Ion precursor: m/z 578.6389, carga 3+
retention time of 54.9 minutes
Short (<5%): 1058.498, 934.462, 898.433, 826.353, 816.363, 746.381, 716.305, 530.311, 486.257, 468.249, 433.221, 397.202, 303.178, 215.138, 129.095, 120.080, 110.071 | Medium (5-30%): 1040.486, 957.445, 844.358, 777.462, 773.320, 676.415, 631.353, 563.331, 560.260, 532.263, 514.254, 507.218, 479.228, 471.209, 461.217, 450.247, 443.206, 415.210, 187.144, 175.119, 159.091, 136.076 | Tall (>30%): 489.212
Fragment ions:
y1+ +R 175.119
y2+ +Q 303.178
y3+ +F 450.247
y4+ +L 563.331
y5+ +L 676.415
y6+ +T 777.462
b7+ 716.305
b8+ +G 773.320
b9+ +A 844.358
b10+ +L 957.445
b10++ 479.228
b11+ +T 1058.498
y3-NH3+ 433.221
b9-H2O+ 826.353
b11-H2O+ 1040.486
a9+ 816.363
internal LT-CO 187.144
internal LT 215.138
H immonium 110.071
F immonium 120.080
Y immonium 136.076
Top hit: AGAHTDYGALTLLFQR
Confidence in the match: 99%
Molecular formula: C78H120N22O23
Precursor mass error: +3.0 ppm
Intensity explained: 51%
Cleavages seen: 9 of 15
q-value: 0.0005
Observed mass: 1732.895 Da

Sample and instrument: Cleaved with trypsin.